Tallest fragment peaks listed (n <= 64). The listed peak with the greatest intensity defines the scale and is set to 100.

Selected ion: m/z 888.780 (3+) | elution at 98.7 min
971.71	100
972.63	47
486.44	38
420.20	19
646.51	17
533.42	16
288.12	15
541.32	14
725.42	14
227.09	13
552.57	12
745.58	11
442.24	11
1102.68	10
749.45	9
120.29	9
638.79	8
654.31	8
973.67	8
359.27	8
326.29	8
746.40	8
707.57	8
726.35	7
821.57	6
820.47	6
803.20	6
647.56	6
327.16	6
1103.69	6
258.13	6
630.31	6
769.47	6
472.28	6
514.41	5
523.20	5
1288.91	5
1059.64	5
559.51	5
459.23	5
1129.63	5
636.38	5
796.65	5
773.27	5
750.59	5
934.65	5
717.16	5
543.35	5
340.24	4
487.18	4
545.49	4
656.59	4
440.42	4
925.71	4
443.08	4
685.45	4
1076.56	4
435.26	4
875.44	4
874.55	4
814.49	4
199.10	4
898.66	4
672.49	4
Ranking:
#1 TGEATVLAAEGQFTDAMPEVLIGSTR: almost certain
Theoretical neutral mass: 2663.3112 Da; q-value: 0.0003; Organism: Methylorubrum extorquens; Neutral mass: 2663.318 Da; Residues whose order the peaks leave open: T1-E3, T5-V6, E10-F13, D15-A16, G23-R26
Assignments: {"120.29": "imm. F", "288.12": "b3", "359.27": "b4", "420.20": "y4", "442.24": "b5-H2O", "443.08": "b5-H2O iso1", "486.44": "y9²⁺", "533.42": "y5", "541.32": "b6-H2O", "559.51": "b6", "638.79": "b13²⁺", "646.51": "y6", "647.56": "y6 iso1", "672.49": "b7", "725.42": "b8-H2O", "726.35": "b8-H2O iso1", "745.58": "y7", "814.49": "b9", "874.55": "y8", "971.71": "y9", "972.63": "y9 iso1", "1102.68": "y10", "1103.69": "y10 iso1", "1288.91": "y12"}

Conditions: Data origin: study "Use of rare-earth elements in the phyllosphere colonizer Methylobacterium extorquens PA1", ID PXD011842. The origin of the sample is Methylorubrum extorquens PA1. The sample: strain: PA1; material: bacterial cells. Proteolytic enzyme: trypsin. Mass spectrometer: Orbitrap Fusion. Fragmentation method: HCD. Expect fragment mass errors of up to 0.5 m/z.